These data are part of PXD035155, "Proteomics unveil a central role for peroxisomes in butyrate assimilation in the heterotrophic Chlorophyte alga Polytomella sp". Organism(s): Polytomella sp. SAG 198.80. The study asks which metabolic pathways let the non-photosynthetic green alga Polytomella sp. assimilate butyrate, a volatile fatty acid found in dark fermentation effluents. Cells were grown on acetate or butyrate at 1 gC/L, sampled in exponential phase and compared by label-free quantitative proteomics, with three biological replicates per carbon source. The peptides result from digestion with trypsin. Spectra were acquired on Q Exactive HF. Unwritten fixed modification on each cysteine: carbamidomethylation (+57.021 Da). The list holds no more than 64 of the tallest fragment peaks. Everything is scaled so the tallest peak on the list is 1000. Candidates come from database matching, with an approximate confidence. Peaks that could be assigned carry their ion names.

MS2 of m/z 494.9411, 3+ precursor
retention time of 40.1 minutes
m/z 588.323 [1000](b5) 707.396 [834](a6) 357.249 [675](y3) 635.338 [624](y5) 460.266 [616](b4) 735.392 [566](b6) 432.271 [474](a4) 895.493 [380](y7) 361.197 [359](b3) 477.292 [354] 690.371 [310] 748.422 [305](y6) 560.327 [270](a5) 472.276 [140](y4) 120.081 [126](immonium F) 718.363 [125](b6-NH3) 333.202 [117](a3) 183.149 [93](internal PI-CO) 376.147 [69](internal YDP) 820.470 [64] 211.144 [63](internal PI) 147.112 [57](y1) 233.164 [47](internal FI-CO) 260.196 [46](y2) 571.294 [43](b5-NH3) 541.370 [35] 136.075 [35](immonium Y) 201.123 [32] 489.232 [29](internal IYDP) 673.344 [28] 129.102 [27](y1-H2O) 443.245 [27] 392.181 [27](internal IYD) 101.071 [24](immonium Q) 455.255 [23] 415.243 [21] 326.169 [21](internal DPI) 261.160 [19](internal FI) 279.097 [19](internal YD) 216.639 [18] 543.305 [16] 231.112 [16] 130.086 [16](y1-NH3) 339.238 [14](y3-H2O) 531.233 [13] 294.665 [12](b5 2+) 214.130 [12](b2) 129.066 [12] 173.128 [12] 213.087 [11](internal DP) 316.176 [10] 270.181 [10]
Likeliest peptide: RGFVQFIYDPIK
ID confidence: secure
Modifications: none | Precursor neutral mass: 1481.801 Da